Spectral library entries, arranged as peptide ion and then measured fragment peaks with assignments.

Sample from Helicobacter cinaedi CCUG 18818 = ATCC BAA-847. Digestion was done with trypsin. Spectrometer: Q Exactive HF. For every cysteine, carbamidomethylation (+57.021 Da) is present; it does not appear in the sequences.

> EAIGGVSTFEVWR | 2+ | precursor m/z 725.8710
102.055 3 a1
102.714 2
110.072 3
120.081 4 immonium F
126.391 3
129.102 6 GV-28 internal
136.076 3
147.113 2
155.081 7
157.097 2 GV internal
157.134 4 AI-28 internal
158.093 2 y1-17
159.091 2 immonium W
171.113 4 IG internal
173.092 21 a2
175.119 12 y1
183.076 15 b2-18
185.128 2 AI internal
186.124 4
201.087 42 b2
213.088 2
214.119 3 GGV internal
228.134 10 IGG internal
242.150 2 AIG internal
244.094 2
255.135 3
258.109 2
268.165 7
277.118 3 FE internal
279.135 3
283.141 2
296.160 9 b3-18
297.120 2
299.172 2 AIGG internal
299.207 10
304.030 5
314.172 3 b3
315.129 6
344.172 5 y2-17
353.181 10 b4-18
361.198 11 y2
382.209 8
400.218 2
410.203 14 b5-18
411.213 2
414.199 3
425.241 2
460.266 12 y3
465.200 3 STFE internal
481.277 3
499.290 2
589.309 9 y4
736.378 15 y5
837.425 20 y6
888.437 4
906.449 4 y7-18
924.457 89 y7
1023.525 15 y8
1062.529 2 y9-18
1080.548 30 y9
1093.541 2
1119.551 4 y10-18
1137.569 100 y10
1250.651 9 y11
Reliability: 99%

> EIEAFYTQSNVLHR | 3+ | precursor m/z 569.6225
101.071 6 immonium Q
102.055 32 a1
110.072 11 immonium H
120.081 85 immonium F
129.066 21
129.102 29
130.086 7
136.076 74 immonium Y
140.071 8
147.113 13
157.134 7
170.118 7
173.091 10 EA-28 internal
173.128 6
175.119 46 y1
191.118 18 AF-28 internal
192.102 10
197.129 96
199.181 8
201.087 27 EA internal
201.124 6
203.103 41
215.139 100 a2
219.113 11 AF internal
225.123 36 b2-18
230.113 15 TQ internal
231.097 50
237.123 14 YT-28 internal
243.133 13 b2
265.118 9 YT internal
283.144 36 FY-28 internal
304.011 12
311.139 11 FY internal
312.178 33 y2
326.173 7
348.156 14 EAF internal
354.166 40 b3-18
412.183 7
418.231 10 y7-18^2+
418.723 11 y7-17^2+
425.202 12 b4-18
425.263 35 y3
451.235 10
464.221 7
468.754 8 y8-18^2+
477.759 22 y8^2+
524.332 14 y4
550.290 11 y9-18^2+
559.292 18 y9^2+
560.316 28
623.819 6 y10-18^2+
632.826 7 y10^2+
638.375 29 y5
707.386 29
725.405 76 y6
794.416 61
836.435 14 y7-17
853.465 55 y7
907.499 51
936.498 7 y8-18
937.494 12 y8-17
954.512 85 y8
1100.554 6 y9-17
1117.576 29 y9
Reliability: 99%

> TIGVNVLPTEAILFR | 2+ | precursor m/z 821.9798
105.166 2
129.102 6 GV-28 internal
157.097 2 GV internal
172.108 4
175.119 9 y1
186.124 4 VN-28 internal
187.144 30 a2
200.103 14
214.118 7 VN internal
215.139 12 b2
232.111 4
260.106 4
268.166 2
271.140 11 GVN internal
271.176 2
272.161 20 b3
299.171 12
313.187 2 VNV internal
327.204 2 NVL internal
342.214 5
343.234 5 a4
345.224 6
368.193 10
370.208 8 GVNV internal
371.230 2 b4
384.225 3 IGVN internal
399.186 4 PTEA internal
435.272 3 y3
438.272 3
440.249 3
444.292 4
450.234 3
453.246 2
459.203 3
467.262 8 b5-18
468.245 7 b5-17
483.294 3
485.272 3 b5
512.271 4 PTEAI internal
539.322 2
549.303 3
557.378 4
566.329 7 b6-18
567.316 3 b6-17
584.340 5 b6
619.392 7 y5
625.357 2 PTEAIL internal
686.420 5
785.485 4
849.495 2
914.528 7
928.523 2 y8-18
929.509 3 y8-17
946.535 100 y8
1029.554 5
1059.619 46 y9
1086.578 31
1158.689 13 y10
1185.647 12
1255.708 2 y11-17
1272.731 30 y11
1345.676 11
1371.824 2
1428.822 13 y13
Reliability: 99%

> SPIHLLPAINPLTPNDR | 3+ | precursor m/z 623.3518
110.072 8 immonium H
120.081 5
133.086 4
141.102 5 PA-28 internal
169.097 9 PA internal
175.119 29 y1
183.149 20 PI-28 internal
211.144 12 PI internal
212.102 6 NP internal
215.139 4 LT internal
217.137 3
228.134 6 IN internal
234.125 6
251.123 4 y4^2+
251.151 9 IH internal
282.180 4 LPA internal
291.133 3
292.643 4 y5-18^2+
304.029 6
308.160 4
312.193 8 PLT internal
346.224 4
348.202 4 PIH internal
358.708 5
364.233 9 IHL internal
367.167 5
379.731 7 b7^2+
396.223 9 PAIN internal
397.710 12 y7-18^2+
404.188 4 y3
406.717 19 y7^2+
415.248 6 b8^2+
415.736 5
435.235 17 b4
446.712 5
461.283 5 PIHL internal
484.215 9 y4-17
501.241 64 y4
520.324 11 a5
530.307 5 b5-18
548.319 45 b5
558.262 15
574.370 9 PIHLL internal
602.289 72 y5
633.412 12 a6
643.391 12 b6-18
661.403 69 b6
697.365 4 y6-18
715.372 29 y6
758.458 4 b7
794.415 6 y7-18
795.405 5 y7-17
801.494 5 a8
811.487 3 b8-18
812.425 100 y7
829.492 52 b8
881.448 5
914.581 4 a9
926.466 17 y8
937.439 19
942.579 18 b9
984.567 6
1001.594 3
1056.620 18 b10
Reliability: 99%